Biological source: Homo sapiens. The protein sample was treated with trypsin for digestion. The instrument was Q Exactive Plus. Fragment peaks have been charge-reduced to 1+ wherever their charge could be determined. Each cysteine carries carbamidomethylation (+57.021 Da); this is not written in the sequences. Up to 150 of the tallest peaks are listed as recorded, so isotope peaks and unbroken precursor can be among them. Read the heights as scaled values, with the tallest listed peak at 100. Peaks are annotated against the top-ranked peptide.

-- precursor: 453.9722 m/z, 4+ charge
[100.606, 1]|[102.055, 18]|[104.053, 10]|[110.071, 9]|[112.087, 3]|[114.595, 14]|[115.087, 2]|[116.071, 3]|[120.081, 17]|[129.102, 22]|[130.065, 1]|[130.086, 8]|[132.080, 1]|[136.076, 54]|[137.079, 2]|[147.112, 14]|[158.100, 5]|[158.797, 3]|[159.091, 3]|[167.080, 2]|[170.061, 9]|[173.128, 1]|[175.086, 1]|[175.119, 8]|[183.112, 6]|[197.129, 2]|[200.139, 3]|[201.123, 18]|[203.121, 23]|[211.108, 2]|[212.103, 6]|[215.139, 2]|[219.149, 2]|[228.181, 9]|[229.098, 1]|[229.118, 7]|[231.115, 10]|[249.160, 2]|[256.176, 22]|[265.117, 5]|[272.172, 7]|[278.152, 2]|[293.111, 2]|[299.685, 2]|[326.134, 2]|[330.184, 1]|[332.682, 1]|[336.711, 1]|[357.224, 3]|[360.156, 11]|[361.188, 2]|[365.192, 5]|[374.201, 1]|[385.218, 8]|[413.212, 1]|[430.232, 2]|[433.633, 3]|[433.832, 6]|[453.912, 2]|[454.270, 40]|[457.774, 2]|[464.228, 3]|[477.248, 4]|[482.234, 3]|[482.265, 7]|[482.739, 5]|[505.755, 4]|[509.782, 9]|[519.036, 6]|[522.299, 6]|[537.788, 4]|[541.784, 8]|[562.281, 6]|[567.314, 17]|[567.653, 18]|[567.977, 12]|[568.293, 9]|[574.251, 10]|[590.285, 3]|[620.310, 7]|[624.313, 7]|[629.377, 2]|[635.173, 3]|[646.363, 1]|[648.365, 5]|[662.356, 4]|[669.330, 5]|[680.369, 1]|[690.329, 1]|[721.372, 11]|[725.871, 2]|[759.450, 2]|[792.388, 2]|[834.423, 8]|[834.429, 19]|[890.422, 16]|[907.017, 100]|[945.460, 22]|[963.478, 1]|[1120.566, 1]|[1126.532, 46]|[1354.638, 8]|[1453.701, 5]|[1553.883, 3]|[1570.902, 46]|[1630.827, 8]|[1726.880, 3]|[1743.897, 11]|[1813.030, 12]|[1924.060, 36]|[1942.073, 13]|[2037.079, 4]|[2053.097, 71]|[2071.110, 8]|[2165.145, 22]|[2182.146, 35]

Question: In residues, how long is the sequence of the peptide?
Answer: Number of residues: 15.

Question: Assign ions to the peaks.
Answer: Imm-E (102.055), Imm-M (104.053), Imm-H (110.071), Imm-F (120.081), y1-H2O (129.102), y1-NH3 (130.086), Imm-Y (136.076), Imm-Y M+1 (137.079), y1 (147.112), a2 (203.121), b2 (231.115), y2 (278.152), b3 (360.156), y6++ (374.201), y8++ (482.234), y4 (562.281), b5 (574.251), y10++ (620.310), b6-H2O (669.330), y7 (834.429), y8-H2O (945.460), y8 (963.478), y9 (1126.532), y11 (1354.638), y12 (1453.701)

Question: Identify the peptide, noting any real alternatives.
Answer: MVEVDIYESGKHFMK, 0.99

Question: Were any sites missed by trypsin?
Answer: 1, namely after K11.

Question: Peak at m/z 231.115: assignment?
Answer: m/z 231.115 is assigned as b2, that is, the first 2 residues (MV), charge 1+.

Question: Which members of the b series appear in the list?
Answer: b2, b3 and b5.

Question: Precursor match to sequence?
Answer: The error is +0.6 ppm, given a calculated m/z of 453.9719.